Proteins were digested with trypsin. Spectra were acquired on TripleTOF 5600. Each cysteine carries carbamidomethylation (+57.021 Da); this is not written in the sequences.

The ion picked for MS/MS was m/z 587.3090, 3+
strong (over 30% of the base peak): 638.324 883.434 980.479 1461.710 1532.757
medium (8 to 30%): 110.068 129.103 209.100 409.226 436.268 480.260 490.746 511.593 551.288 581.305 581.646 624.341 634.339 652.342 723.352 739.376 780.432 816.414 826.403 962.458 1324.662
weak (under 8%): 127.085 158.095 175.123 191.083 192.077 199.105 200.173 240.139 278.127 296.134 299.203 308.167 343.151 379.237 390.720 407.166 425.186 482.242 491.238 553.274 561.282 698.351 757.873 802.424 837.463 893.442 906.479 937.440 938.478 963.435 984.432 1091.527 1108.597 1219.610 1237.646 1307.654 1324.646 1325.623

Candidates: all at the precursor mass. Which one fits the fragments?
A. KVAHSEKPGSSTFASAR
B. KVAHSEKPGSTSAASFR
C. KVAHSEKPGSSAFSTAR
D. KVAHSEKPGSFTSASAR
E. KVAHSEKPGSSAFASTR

Select B (KVAHSEKPGSTSAASFR).

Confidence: 99%
Fragment assignments: 409.226 -> y3; 480.260 -> y4; 551.288 -> y5; 638.324 -> y6; 739.376 -> y7; 826.403 -> y8; 883.434 -> y9; 980.479 -> y10; 490.746 -> y10²⁺; 1324.646 -> y13; 1461.710 -> y14; 1532.757 -> y15; 816.414 -> y16²⁺; 299.203 -> b3; 436.268 -> b4; 652.342 -> b6; 780.432 -> b7; 390.720 -> b7²⁺; 158.095 -> y1-NH3; 962.458 -> y10-H2O; 963.435 -> y10-NH3; 1091.527 -> y11-NH3; 1219.610 -> y12-H2O; 757.873 -> y15-H2O²⁺; 634.339 -> b6-H2O; 553.274 -> b11-NH3²⁺; 200.173 -> a2; 581.305 -> p-H2O³⁺; 278.127 -> int(AHS-H2O); 296.134 -> int(AHS); 110.068 -> Imm-H